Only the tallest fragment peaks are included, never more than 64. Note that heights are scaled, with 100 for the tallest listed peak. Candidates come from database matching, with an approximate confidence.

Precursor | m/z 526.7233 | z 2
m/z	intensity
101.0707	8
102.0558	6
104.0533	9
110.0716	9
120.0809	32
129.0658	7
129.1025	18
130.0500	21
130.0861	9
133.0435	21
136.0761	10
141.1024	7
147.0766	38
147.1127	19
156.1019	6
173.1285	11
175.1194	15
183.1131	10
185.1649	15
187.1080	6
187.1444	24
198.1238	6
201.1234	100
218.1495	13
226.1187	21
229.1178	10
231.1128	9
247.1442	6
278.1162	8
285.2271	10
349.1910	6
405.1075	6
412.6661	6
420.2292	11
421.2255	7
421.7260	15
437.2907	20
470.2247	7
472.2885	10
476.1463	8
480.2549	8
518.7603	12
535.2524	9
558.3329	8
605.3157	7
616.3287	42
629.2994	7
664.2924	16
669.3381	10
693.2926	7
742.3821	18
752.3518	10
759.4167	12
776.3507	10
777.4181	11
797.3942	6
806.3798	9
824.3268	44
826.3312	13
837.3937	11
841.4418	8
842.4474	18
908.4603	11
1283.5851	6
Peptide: DLC[Carbamidomethyl]EDAMAK
How sure: very strong
Elemental formula: C41H69N11O17S2; Monoisotopic mass: 1051.4314 Da; Precursor error: +0.6 ppm; Explained intensity: 35%; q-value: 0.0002; Protein: GH12158p (anon-WO0140519.42, Q9VFT7); Protein's organism: Drosophila melanogaster; Residues whose order the peaks leave open: D1-L2
Fragment matches:
- 102.0558: imm. E
- 104.0533: imm. M
- 129.1025: y1-H2O
- 130.0861: y1-NH3
- 133.0435: imm. C(cam)
- 147.1127: y1
- 201.1234: a2
- 218.1495: y2
- 229.1178: b2
- 349.1910: y3
- 405.1075: internal C[Carbamidomethyl]ED
- 412.6661: y7(2+)
- 420.2292: y4
- 476.1463: internal C[Carbamidomethyl]EDA
- 535.2524: y5
- 664.2924: y6
- 824.3268: y7

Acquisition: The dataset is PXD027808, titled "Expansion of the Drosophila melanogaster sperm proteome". In terms of species, the sample is from Drosophila melanogaster. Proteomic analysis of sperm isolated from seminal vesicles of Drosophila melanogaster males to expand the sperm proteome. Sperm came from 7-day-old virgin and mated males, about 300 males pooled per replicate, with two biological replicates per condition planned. The sample: strain: w1118; material: sperm from seminal vesicles; time: 7 days old; medium: cornmeal medium. Enzyme used for proteolysis: trypsin. The instrument was Q Exactive.